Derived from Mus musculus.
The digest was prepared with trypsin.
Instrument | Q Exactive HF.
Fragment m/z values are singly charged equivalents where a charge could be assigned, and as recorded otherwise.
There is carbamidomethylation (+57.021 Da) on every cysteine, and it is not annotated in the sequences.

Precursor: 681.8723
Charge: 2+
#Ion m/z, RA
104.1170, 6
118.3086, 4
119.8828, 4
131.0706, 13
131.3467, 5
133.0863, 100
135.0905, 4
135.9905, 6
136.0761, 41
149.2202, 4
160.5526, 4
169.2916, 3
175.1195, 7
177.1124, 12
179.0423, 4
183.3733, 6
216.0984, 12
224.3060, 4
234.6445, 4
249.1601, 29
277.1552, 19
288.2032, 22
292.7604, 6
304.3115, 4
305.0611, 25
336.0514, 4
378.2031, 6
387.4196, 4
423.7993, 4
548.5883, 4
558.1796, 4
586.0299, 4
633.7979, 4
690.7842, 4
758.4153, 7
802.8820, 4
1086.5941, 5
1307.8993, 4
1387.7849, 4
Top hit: YLTNLQVQDLR
Reliability: 99%
Modified residues: none | Formula: C60H99N17O19 | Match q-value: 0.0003 | Observed mass: 1361.730 Da | Order not shown by the fragments: Y1-L2, N4-L5, Q6-D9
Peak annotations: 175.12 (y1) | 288.20 (y2) | 758.42 (y6) | 1086.59 (y9) | 277.16 (b2) | 378.20 (b3) | 249.16 (a2) | 136.08 (immonium Y)